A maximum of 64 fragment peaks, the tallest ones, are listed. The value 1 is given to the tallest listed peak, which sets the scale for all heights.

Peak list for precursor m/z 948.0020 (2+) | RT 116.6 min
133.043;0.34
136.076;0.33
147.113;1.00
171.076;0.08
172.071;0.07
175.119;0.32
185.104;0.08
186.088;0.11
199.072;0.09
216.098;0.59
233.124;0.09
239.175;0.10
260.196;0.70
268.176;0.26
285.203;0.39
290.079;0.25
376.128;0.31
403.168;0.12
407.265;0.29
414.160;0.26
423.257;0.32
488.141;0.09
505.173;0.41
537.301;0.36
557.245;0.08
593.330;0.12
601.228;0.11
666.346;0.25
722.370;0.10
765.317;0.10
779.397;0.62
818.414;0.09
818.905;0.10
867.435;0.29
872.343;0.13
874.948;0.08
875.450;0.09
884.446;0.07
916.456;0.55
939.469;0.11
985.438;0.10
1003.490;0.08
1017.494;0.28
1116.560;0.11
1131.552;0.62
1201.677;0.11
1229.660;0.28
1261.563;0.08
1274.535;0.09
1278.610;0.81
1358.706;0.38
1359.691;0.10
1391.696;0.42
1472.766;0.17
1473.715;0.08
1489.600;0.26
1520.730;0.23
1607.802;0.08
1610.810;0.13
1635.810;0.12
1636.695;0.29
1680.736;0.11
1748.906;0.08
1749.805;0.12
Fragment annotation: 147.113 -> y1, 260.196 -> y2, 423.257 -> y3, 537.301 -> y4, 666.346 -> y5, 1610.810 -> y14, 285.203 -> b2, 1003.490 -> b9, 1116.560 -> b10, 1229.660 -> b11, 1358.706 -> b12, 1472.766 -> b13, 1635.810 -> b14, 818.414 -> b14^2, 1748.906 -> b15, 874.948 -> b15^2, 875.450 -> y15-17^2, 268.176 -> b2-17, 136.076 -> imm(Y)
Shortlist: {"KRPGSQYGELIENYIK": "almost certain"}
Modified residues: none; Formula: C85H135N23O26; Mass error: -2.9 ppm; Bond coverage: 8 of 15; Protein: UMP-CMP kinase (CMPK1, H0ZE11); Protein positions: 43-58; Protein's organism: Taeniopygia guttata; Observed mass: 1893.989 Da; Order not fixed by the main ion series: K1-R2, P3-E9

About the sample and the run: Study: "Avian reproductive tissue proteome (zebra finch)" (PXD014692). The sample originates from Taeniopygia guttata. Sample details: run type: fraction series; extract: RIPA buffer protein extract, SDS-PAGE in-gel tryptic digest. Proteolysis was carried out with trypsin. Precursors were fragmented using HCD; instrument: Q Exactive.